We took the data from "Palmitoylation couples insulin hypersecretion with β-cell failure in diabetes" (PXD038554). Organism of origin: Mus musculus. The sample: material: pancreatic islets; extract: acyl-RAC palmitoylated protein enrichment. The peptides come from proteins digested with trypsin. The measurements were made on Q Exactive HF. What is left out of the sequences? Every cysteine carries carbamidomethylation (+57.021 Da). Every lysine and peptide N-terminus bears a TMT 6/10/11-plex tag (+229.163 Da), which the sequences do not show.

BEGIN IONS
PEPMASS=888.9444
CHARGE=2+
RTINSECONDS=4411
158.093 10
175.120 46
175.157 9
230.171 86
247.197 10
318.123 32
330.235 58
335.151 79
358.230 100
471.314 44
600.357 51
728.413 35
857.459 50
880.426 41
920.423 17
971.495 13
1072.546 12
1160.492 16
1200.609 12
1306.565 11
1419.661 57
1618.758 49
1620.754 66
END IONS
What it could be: {"QLEQENTQLECR": "99%"}
Mods: only the fixed ones
Molecular formula: C69[13C]4H122N21[15N]O27S
Monoisotopic mass: 1775.8675 Da
Precursor mass error: +3.8 ppm
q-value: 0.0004
From protein: Keratin, type I cuticular Ha6 (Krt36, B1AQ75)
Position in protein: 113-124
Order not shown by the fragments: L9-E10
Fragment ions:
175.12,y1
335.15,y2
920.42,y7
1306.57,y10
1419.66,y11
358.23,b1
471.31,b2
600.36,b3
728.41,b4
857.46,b5
971.50,b6
1072.55,b7
1200.61,b8
158.09,y1-17
318.12,y2-17
1160.49,y9-17
330.24,a1
880.43,precursor-17^2
230.17,whole tag